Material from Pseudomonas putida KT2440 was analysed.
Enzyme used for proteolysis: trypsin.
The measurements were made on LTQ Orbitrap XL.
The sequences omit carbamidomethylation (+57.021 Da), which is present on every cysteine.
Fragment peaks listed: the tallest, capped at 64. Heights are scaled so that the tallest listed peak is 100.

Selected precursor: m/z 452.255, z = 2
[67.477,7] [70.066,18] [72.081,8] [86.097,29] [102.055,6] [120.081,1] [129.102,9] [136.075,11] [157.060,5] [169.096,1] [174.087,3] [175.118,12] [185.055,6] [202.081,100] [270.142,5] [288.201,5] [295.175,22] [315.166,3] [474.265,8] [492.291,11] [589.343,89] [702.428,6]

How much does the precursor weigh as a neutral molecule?
Mass (neutral) 902.495 Da, computed as (m/z − 1.00728) × 2.

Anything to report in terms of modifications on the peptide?
No.

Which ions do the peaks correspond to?
mz,ion
202.081,b2+
589.343,y5+
86.097,immonium L/I
295.175,y5++
70.066,immonium P
175.118,y1+
492.291,y4+
72.081,immonium V
185.055,b2-NH3+
702.428,y6+
315.166,b3+
174.087,a2+
120.081,immonium F
169.096,internal PA

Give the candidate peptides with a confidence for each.
SNLPAVFR
Est. probability: 99%

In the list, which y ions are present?
y1, y4, y5 and y6.

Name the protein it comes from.
Glucans biosynthesis protein G (opgG, Q88D03), residues 40 to 47.

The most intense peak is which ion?
The m/z 202.081 peak is b2+, meaning the first 2 residues (SN), charge 1+.

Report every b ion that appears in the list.
b2 and b3.